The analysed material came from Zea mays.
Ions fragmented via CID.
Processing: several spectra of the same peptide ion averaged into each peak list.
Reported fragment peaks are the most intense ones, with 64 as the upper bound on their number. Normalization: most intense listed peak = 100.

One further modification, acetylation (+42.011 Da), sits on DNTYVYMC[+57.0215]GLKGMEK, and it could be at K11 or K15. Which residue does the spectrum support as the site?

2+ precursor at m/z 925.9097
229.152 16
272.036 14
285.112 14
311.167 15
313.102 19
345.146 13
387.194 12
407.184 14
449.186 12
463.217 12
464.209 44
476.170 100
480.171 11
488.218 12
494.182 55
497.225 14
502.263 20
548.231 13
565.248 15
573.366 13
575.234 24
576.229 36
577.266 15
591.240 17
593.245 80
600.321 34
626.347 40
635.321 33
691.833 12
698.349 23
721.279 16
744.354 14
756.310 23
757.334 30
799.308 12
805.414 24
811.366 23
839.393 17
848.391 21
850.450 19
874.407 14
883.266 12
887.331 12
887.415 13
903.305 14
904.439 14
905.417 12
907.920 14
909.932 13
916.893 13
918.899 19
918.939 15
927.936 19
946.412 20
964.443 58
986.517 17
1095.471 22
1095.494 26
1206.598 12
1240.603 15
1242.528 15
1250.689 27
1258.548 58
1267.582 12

Result: site K11, DNTYVYMC[+57.0215]GLK[+42.0106]GMEK. Supporting ion data: y3 at 407.184 and y4 at 464.209. Fit: K11, not K15.

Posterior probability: 90%
Close rivals: DNTYVYMC[+57.0215]GLKGMEK[+42.0106] (prob. 10%)
Fragment annotation (first sequence):
mz,ion
407.184,y3
464.209,y4
964.443,y8
1095.494,y9
548.231,y9++
1258.548,y10
811.366,y13++
494.182,b4
593.245,b5
756.310,b6
887.331,b7
946.412,y8-H2O
313.102,b3-H2O
476.170,b4-H2O
575.234,b5-H2O
576.229,b5-NH3
565.248,a5
916.893,prec-H2O++
488.218,internal-K[+42.0106]GME